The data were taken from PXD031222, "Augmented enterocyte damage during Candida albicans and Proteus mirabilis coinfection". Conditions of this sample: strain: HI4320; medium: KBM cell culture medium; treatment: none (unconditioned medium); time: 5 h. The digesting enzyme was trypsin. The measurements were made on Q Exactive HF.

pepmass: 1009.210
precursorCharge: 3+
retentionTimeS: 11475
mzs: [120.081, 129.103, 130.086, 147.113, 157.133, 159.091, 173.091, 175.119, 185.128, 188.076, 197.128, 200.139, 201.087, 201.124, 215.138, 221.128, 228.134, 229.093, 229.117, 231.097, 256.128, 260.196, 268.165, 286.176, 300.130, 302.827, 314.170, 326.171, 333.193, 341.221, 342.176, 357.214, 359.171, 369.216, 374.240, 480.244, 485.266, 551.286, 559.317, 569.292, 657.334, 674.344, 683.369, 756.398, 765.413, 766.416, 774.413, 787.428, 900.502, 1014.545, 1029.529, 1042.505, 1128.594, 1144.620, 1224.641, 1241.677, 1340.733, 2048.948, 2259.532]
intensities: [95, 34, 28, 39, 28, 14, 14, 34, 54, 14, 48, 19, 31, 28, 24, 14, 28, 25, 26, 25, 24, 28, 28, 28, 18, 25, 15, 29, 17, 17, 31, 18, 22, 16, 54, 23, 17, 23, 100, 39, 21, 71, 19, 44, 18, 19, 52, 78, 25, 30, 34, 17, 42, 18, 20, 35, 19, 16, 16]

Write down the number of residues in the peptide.
Length: 29 residues.

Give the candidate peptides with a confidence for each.
IATFGGVQPSALAELTEVLNNLLDGQNLK
Reliability: firm, 99%

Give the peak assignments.
120.081,immonium F
129.103,y1-H2O
130.086,y1-NH3
147.113,y1
157.133,a2
173.091,int. AT
185.128,b2
197.128,int. LT-H2O
200.139,int. VQ-CO
201.087,int. AE
201.124,int. EV-CO
215.138,int. LT
228.134,int. VQ
229.093,int. NN
229.117,int. EV
231.097,int. TE
256.128,int. PSA
260.196,y2
268.165,b3-H2O
286.176,b3
300.130,int. GQN
314.170,int. LAE
342.176,int. LNN
357.214,y3-NH3
374.240,y3
485.266,y4-NH3
559.317,y5
569.292,int. PSALAE
674.344,y6
756.398,b8-H2O
774.413,b8
787.428,y7
900.502,y8
1014.545,y9
1029.529,b11
1128.594,y10
1224.641,y11-NH3
1241.677,y11
1340.733,y12

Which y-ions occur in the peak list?
y1, y2, y3, y5, y6, y7, y8, y9, y10, y11 and y12.

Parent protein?
Flagellar motor switch protein FliG (fliG, B4EYL6, Proteus mirabilis), residues 162 to 190.

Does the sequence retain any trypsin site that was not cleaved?
No, none.

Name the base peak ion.
The ion y5 accounts for m/z 559.317: the last 5 residues (GQNLK), charge 1+.